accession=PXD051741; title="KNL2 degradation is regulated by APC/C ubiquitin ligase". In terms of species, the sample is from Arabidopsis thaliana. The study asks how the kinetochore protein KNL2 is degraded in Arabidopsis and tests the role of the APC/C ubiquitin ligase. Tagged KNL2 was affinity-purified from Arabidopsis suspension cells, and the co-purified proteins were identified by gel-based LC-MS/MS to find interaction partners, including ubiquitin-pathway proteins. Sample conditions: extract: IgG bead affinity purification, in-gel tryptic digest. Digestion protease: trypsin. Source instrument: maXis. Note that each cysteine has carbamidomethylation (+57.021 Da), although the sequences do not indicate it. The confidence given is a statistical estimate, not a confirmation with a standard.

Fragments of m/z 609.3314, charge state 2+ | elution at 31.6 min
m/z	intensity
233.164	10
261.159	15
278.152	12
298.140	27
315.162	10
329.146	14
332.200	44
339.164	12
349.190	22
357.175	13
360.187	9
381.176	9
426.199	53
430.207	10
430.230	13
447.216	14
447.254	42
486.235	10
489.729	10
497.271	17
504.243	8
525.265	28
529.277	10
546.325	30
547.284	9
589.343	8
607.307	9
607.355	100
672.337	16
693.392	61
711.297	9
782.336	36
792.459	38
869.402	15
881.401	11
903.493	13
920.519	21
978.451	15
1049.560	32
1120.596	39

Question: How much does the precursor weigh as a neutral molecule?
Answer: In daltons, 1216.648, from (m/z − 1.00728) × 2.

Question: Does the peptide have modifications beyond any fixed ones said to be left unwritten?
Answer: No.

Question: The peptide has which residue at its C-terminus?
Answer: That is lysine (K).

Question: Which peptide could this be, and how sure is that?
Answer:
  PAEQVFVNSVK	99%

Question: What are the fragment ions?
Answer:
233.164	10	unassigned
261.159	15	unassigned
278.152	12	unassigned
298.140	27	b3
315.162	10	unassigned
329.146	14	internal-AEQ
332.200	44	unassigned
339.164	12	internal-EQV-H2O
349.190	22	unassigned
357.175	13	internal-EQV
360.187	9	unassigned
381.176	9	unassigned
426.199	53	b4
430.207	10	unassigned
430.230	13	y4-NH3
447.216	14	unassigned
447.254	42	y4
486.235	10	unassigned
489.729	10	unassigned
497.271	17	a5
504.243	8	internal-EQVF
525.265	28	b5
529.277	10	unassigned
546.325	30	y5
547.284	9	unassigned
589.343	8	unassigned
607.307	9	unassigned
607.355	100	unassigned
672.337	16	b6
693.392	61	y6
711.297	9	unassigned
782.336	36	unassigned
792.459	38	y7
869.402	15	unassigned
881.401	11	unassigned
903.493	13	y8-NH3
920.519	21	y8
978.451	15	unassigned
1049.560	32	y9
1120.596	39	y10

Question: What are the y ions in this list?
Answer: y4, y5, y6, y7, y8, y9 and y10.

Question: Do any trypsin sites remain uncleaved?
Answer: No missed sites.

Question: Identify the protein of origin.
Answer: Brefeldin A-inhibited guanine nucleotide-exchange protein 5 (BIG5, F4IXW2), residues 978 to 988 (other genes whose proteins hold it: 4).

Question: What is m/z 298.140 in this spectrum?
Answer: The m/z 298.140 peak is b3, meaning the first 3 residues (PAE), charge 1+.